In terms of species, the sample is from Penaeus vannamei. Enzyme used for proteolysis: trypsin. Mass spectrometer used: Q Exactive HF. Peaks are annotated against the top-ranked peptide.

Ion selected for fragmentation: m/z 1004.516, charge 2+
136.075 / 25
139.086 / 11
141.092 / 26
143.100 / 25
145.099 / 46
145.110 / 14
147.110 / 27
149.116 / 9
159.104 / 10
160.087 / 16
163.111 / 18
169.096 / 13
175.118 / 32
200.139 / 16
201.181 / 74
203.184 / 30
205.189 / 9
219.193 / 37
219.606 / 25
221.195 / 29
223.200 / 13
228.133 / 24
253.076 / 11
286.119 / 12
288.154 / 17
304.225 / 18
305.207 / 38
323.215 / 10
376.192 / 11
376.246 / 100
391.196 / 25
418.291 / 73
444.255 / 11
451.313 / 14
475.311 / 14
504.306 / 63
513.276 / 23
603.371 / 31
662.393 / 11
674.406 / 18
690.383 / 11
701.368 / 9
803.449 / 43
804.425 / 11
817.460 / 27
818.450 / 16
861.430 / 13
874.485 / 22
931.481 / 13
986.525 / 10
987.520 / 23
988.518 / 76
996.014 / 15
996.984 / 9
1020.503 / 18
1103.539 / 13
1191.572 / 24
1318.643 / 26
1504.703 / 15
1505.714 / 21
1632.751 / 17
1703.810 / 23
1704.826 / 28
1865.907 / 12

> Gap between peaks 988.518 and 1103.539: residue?
Gap: 115.021 | Match: aspartate (D) | Residue mass: 115.027

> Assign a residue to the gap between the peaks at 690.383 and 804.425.
For a gap of 114.042, the match is asparagine (N), with residue mass 114.043.

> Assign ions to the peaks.
376.25 b1, 988.52 y9, 504.31 b2, 1704.83 b12-NH3 isotope, 817.46 y7, 1318.64 y12, 136.08 Imm-Y, 1191.57 b8, 1703.81 b12-NH3, 1505.71 y13 isotope, 1020.50 b6, 288.15 y3, 1632.75 y14, 1504.70 y13, 996.01 parent-NH3++, 1103.54 y10, 804.43 b4, 444.26 y4, 690.38 b3, 662.39 a3

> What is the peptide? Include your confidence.
[iTRAQ8plex]-AQWNTDGNPLYRPAT (prob. 99%)

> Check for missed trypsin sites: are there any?
No.

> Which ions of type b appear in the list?
b1, b2, b3, b4, b6 and b8.

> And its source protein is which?
Integrin beta (C7M84_015801, A0A3R7QFX7), residues 765 to 779 (shared; other genes: 1).

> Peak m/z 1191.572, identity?
m/z 1191.572 represents b8, namely the first 8 residues (AQWNTDGN), charge 1+.